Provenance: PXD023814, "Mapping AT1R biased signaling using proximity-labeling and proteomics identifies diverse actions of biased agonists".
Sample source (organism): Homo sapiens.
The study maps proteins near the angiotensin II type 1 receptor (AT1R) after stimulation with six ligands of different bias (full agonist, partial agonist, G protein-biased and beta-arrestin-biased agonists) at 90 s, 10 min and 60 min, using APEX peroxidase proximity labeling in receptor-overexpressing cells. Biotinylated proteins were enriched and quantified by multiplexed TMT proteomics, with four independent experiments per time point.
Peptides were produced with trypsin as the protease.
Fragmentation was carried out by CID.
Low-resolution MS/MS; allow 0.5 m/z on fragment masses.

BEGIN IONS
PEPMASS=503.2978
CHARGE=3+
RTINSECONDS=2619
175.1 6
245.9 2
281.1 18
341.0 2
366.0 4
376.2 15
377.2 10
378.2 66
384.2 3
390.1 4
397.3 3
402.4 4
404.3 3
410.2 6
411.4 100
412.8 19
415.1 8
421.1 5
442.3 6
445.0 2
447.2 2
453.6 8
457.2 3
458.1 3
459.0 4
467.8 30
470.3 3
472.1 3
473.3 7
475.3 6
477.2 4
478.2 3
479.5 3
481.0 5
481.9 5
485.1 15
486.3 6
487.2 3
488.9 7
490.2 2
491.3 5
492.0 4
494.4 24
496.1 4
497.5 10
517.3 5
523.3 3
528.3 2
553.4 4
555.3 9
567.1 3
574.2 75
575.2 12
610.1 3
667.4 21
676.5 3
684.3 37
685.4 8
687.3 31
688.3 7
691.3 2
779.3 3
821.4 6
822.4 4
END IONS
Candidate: [+229.1629]-VLIEHIGNLDR, almost certain
Modified residues: a TMT 6/10/11-plex tag on the N-terminus | Elemental formula: C64[13C]4H115N18[15N]O19 | Monoisotopic mass: 1506.8721 Da | Precursor error: -0.4 ppm | Bond coverage: 8 of 10 | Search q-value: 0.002 | Termini: one end was not made by the enzyme
Peak identities: y1 = 175.1; y4 = 517.3; y5 = 574.2; y6 = 687.3; y7++ = 412.8; y8++ = 477.2; b2 = 442.3; b3 = 555.3; b4 = 684.3; b5 = 821.4; b5++ = 411.4; b6++ = 467.8; b8++ = 553.4; b10++ = 667.4; parent-H2O+++ = 497.5; y5 isotope = 575.2; b4 isotope = 685.4; y6 isotope = 688.3; b5 isotope = 822.4